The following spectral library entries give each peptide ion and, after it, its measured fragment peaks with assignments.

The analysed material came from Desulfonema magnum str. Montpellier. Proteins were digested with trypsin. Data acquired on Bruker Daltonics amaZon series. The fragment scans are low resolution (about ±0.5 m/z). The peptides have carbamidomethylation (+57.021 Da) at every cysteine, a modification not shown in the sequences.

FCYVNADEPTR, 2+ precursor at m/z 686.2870
164.99 / 10
231.90 / 8
273.12 / 14
291.04 / 9
308.10 / 56 (b(2))
331.17 / 27
373.23 / 99 (y(3))
382.19 / 7
394.35 / 11
416.03 / 17
432.22 / 8
439.01 / 12
471.24 / 19 (b(3))
478.25 / 20
484.15 / 9
502.24 / 67 (y(4))
525.28 / 11
532.82 / 20 (y(9)++)
538.48 / 14
540.22 / 14
558.37 / 21
570.22 / 40 (b(4))
576.37 / 14
578.01 / 14
598.32 / 30
612.81 / 12 (y(10)++)
617.36 / 42 (y(5))
622.67 / 12
629.41 / 8
633.62 / 7
634.95 / 12
642.22 / 8
648.82 / 13
650.91 / 23
664.49 / 47
669.77 / 25
673.99 / 21
676.32 / 8
677.42 / 100 (parent-H2O++)
714.64 / 9
738.22 / 53
754.47 / 41
757.41 / 11
758.31 / 12
802.45 / 96 (y(7))
842.48 / 7 (a(7))
853.32 / 12 (b(7)-NH3)
870.41 / 23 (b(7))
872.41 / 9
901.54 / 28 (y(8))
902.86 / 12
955.71 / 31
964.53 / 8
981.36 / 18 (b(8)-H2O)
992.41 / 7
1000.97 / 9
1024.61 / 7
1040.67 / 14
1064.62 / 94 (y(9))
1185.60 / 24
1198.48 / 7
1333.32 / 54
1367.90 / 10
1547.82 / 11
Assignment confidence: 0.99

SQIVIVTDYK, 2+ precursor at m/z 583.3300
163.81 / 6
180.81 / 9
197.89 / 15
215.94 / 41
292.01 / 6
310.22 / 56 (y(2))
312.22 / 10 (b(3)-NH3)
328.41 / 8
329.22 / 53 (b(3))
370.92 / 9
383.21 / 10
400.38 / 8 (a(4))
410.20 / 15 (b(4)-H2O)
426.44 / 7
428.27 / 52 (b(4))
430.41 / 6
456.78 / 36
459.21 / 9
475.21 / 13
482.21 / 24
487.21 / 6
500.41 / 6
523.22 / 14 (b(5)-H2O)
526.29 / 27 (y(4))
541.40 / 23 (b(5))
559.30 / 14
561.74 / 16
570.38 / 19
573.91 / 40 (parent-H2O++)
576.87 / 18
577.26 / 15
578.66 / 41
593.01 / 7
598.41 / 8
600.84 / 12
625.44 / 39 (y(5))
627.48 / 7
633.81 / 5
640.52 / 41 (b(6))
642.41 / 26
647.02 / 9
651.62 / 22
660.21 / 9
676.41 / 12
692.43 / 25
698.61 / 10
722.29 / 14
738.46 / 100 (y(6))
744.41 / 8
820.74 / 13
834.38 / 34
837.57 / 90 (y(7))
849.60 / 10
856.45 / 38 (b(8))
891.81 / 5
901.01 / 10
950.61 / 73 (y(8))
1003.61 / 5
1094.98 / 7
1130.61 / 10
1134.61 / 12
1247.51 / 6
1339.67 / 7
2038.03 / 6
Assignment confidence: 0.99

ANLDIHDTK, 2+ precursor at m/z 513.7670
129.02 / 7 (y(1)-H2O)
130.19 / 4
178.81 / 9
185.90 / 10 (b(2))
212.07 / 6
226.01 / 5
247.97 / 54 (y(2))
253.01 / 4
265.01 / 7
325.41 / 8
336.93 / 10
338.27 / 6
363.28 / 21 (y(3))
397.32 / 9 (b(4)-NH3)
399.81 / 11
401.12 / 15
404.63 / 4
414.32 / 17 (b(4))
421.36 / 17 (y(7)++)
421.64 / 16
424.21 / 4
464.41 / 6
466.01 / 5
486.37 / 23
490.81 / 8
492.81 / 5
495.34 / 20
496.21 / 34
500.24 / 10 (y(4))
501.23 / 23
503.67 / 7
504.74 / 32
505.22 / 100 (parent-H2O++)
508.01 / 5
525.41 / 5
527.41 / 4 (b(5))
530.26 / 44
551.21 / 4
573.21 / 8
575.01 / 5
582.41 / 7
586.40 / 4
602.01 / 5
613.31 / 22 (y(5))
648.21 / 4
664.35 / 5 (b(6))
686.41 / 6
687.99 / 6
728.35 / 21 (y(6))
779.42 / 70 (b(7))
800.14 / 9
801.54 / 4
819.61 / 6
841.49 / 24 (y(7))
863.41 / 4 (b(8)-NH3)
955.52 / 8 (y(8))
966.60 / 35
1121.85 / 6
1419.82 / 10
1796.60 / 7
Assignment confidence: 0.99